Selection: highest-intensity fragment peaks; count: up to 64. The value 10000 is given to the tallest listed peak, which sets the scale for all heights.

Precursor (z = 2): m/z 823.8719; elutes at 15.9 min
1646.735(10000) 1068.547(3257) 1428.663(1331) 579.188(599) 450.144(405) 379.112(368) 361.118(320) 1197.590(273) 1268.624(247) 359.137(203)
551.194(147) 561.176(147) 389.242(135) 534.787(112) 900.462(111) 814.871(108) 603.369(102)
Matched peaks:
- y3 +IEK, 389.242
- y5 +TL, 603.369
- y7 +C[Carbamidomethyl]H, 900.462
- y9 +PA, 1068.547
- y9++, 534.787
- y10 +E, 1197.590
- y11 +A, 1268.624
- y12 +C[Carbamidomethyl], 1428.663
- b3 +AM[Oxidation]C[Carbamidomethyl], 379.112
- b4 +A, 450.144
- b5 +E, 579.188
- b5-H2O, 561.176
- a5, 551.194
- p-H2O++, 814.871
- p, 1646.735
- int(C[Carbamidomethyl]AE), 361.118
Candidate: AM[Oxidation]C[Carbamidomethyl]AEPAC[Carbamidomethyl]HTLIEK [0.99]
Mass error: +1.8 ppm
Bond coverage: 7 of 13
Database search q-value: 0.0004
Protein: Elicitin (P43SY_003512, A0AAD5L9D0)
Protein positions: 65-78
Precursor neutral mass: 1645.729 Da

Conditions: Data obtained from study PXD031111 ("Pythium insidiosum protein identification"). The sample was taken from Pythium sp. PV So7. Recorded for this sample: strain: Pi-S; material: cell-free culture filtrate; medium: Sabouraud dextrose broth; time: 7 days; treatment: 37 °C (body temperature). Enzyme: trypsin. Data were collected on Bruker Daltonics micrOTOF series.